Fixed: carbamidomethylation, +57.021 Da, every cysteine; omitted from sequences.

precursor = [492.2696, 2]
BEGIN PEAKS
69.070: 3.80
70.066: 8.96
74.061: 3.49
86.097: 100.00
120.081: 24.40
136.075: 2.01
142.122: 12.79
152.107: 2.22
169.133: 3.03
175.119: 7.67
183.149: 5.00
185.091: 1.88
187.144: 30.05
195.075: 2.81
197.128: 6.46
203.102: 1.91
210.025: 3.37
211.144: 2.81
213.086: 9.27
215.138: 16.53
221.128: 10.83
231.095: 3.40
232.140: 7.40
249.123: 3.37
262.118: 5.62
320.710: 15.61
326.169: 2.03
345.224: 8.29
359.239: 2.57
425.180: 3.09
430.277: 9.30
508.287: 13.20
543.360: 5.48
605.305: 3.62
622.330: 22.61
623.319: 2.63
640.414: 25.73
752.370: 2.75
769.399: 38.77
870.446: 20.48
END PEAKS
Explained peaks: 175.12 = y1 | 232.14 = y2 | 345.22 = y3 | 508.29 = y4 | 622.33 = y5 | 769.40 = y6 | 870.45 = y7 | 215.14 = b2 | 605.31 = y5-NH3 | 752.37 = y6-NH3 | 197.13 = b2-H2O | 187.14 = a2 | 221.13 = internal TF-CO | 249.12 = internal TF | 262.12 = internal FN | 425.18 = internal FNY | 74.06 = Imm-T | 86.10 = Imm-L/I | 120.08 = Imm-F | 136.08 = Imm-Y
Top candidate: ITFNYLGR
Chance of being right: 99%
Close rivals: none found
Mods: none; Matched intensity: 73%; Source protein: Probable non-ribosomal peptide synthetase (PA2402, Q9I179); Residues: 1432-1439; Precursor neutral mass: 982.525 Da

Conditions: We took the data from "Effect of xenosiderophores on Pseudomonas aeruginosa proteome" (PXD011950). The sample originates from Pseudomonas aeruginosa PAO1. Cells lysed by sonication; protein precipitated with ammonium acetate in methanol, reduced, alkylated and digested with trypsin; nanoLC-MS/MS on an EASY-nLC 1000 with a Q Exactive Plus, label-free shotgun proteomics. Sample conditions: strain: PAO1; material: cell lysate; medium: iron-starvation medium. The protease used was trypsin.